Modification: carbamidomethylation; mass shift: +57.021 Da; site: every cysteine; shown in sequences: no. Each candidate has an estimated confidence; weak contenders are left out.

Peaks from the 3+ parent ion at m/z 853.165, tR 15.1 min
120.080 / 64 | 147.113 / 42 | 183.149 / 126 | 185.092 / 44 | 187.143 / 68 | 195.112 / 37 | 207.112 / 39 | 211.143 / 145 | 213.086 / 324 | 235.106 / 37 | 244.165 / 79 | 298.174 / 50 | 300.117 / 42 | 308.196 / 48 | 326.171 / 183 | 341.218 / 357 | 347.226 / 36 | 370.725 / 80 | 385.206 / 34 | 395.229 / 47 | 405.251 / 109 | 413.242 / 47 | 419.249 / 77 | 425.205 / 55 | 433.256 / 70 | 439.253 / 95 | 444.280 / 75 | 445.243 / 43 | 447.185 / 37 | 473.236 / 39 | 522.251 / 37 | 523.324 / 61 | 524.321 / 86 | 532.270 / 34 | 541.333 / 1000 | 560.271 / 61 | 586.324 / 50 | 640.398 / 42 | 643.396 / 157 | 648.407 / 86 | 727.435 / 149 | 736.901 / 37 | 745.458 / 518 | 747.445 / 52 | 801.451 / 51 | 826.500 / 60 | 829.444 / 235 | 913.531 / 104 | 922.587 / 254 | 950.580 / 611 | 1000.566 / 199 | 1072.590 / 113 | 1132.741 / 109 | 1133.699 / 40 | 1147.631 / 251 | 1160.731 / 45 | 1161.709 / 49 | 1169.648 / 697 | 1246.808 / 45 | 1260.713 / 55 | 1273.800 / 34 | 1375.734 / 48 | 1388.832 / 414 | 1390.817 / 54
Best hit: IYRPLPPLPIIDPPTEPPPLPPK [0.99]
Formula: C125H197N27O30
Calculated mass: 2556.4720 Da
Backbone bonds with an ion: 15 of 22
Measured neutral mass: 2556.473 Da
Fragment assignments: 147.11 = y1, 244.17 = y2, 341.22 = y3, 648.41 = y6, 745.46 = y7, 1072.59 = y10, 1169.65 = y11, 433.26 = b3, 643.40 = b5, 370.73 = b6++, 419.25 = b7++, 950.58 = b8, 524.32 = b9++, 1160.73 = b10, 1273.80 = b11, 1388.83 = b12, 922.59 = a8, 183.15 = internal-PL-CO, 185.09 = internal-DP-CO, 195.11 = internal-PP, 211.14 = internal-PL, 213.09 = internal-DP, 308.20 = internal-PLP, 326.17 = internal-IDP, 405.25 = internal-PLPP, 425.21 = internal-PPTE, 439.25 = internal-PIID, 522.25 = internal-PPTEP

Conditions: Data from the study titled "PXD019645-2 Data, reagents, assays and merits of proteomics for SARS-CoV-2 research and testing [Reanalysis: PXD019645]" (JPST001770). Proteins were cut into peptides with trypsin. Data acquired on Orbitrap Fusion Lumos.